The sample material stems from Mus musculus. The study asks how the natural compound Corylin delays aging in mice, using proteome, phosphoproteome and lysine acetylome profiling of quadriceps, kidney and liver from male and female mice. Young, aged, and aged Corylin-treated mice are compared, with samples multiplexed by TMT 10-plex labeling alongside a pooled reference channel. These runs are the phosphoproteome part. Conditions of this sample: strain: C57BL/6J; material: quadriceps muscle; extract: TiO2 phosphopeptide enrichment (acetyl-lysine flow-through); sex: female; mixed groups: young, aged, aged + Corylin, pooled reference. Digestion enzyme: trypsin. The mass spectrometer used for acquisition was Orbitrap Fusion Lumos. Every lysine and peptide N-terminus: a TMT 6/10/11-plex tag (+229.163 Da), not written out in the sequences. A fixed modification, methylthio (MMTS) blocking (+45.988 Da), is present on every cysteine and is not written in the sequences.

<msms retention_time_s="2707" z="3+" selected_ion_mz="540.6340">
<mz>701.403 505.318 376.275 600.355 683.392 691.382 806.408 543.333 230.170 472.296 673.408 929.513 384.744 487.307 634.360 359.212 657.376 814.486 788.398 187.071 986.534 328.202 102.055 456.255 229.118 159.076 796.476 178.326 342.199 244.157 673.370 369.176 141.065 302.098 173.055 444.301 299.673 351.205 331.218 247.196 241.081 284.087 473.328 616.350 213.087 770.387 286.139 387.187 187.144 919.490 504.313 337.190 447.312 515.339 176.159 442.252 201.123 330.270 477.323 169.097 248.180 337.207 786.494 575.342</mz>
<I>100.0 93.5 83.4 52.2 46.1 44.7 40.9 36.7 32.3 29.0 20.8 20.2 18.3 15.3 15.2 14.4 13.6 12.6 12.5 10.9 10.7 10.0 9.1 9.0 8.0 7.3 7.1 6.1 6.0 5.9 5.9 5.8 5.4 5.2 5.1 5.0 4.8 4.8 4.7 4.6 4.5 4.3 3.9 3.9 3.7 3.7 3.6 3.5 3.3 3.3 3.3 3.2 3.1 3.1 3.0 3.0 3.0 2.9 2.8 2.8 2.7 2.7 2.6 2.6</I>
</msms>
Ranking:
1) ELAGTLDGEEK, probability 99%
PTMs: only the fixed ones
Molecular formula: C64[13C]8H120N14[15N]2O25
Explained intensity: 86%
Protein: Pre-B-cell leukemia transcription factor-interacting protein 1 (Pbxip1, Q3TVI8)
Taxon: Mus musculus
Observed mass: 1618.880 Da
Peak identities:
- b5+, 701.403
- y2+, 505.318
- y1+, 376.275
- b4+, 600.355
- b5-H2O+, 683.392
- y4+, 691.382
- y5+, 806.408
- b3+, 543.333
- cleaved tag, 230.170
- b2+, 472.296
- a5+, 673.408
- b7+, 929.513
- y2-H2O+, 487.307
- y3+, 634.360
- b1+, 359.212
- b6+, 814.486
- y5-H2O+, 788.398
- internal GE, 187.071
- b8+, 986.534
- imm(E), 102.055
- internal LD, 229.118
- internal GT, 159.076
- b6-H2O+, 796.476
- y2-H2O++, 244.157
- y4-H2O+, 673.370
- internal GT-H2O, 141.065
- internal DGE, 302.098
- internal DG, 173.055
- a2+, 444.301
- a1+, 331.218
- internal DGE-H2O, 284.087
- y3-H2O+, 616.350
- internal LDG, 286.139
- internal GTLD, 387.187
- y6+, 919.490
- y4-H2O++, 337.190
- a3+, 515.339
- internal LD-CO, 201.123
- a6+, 786.494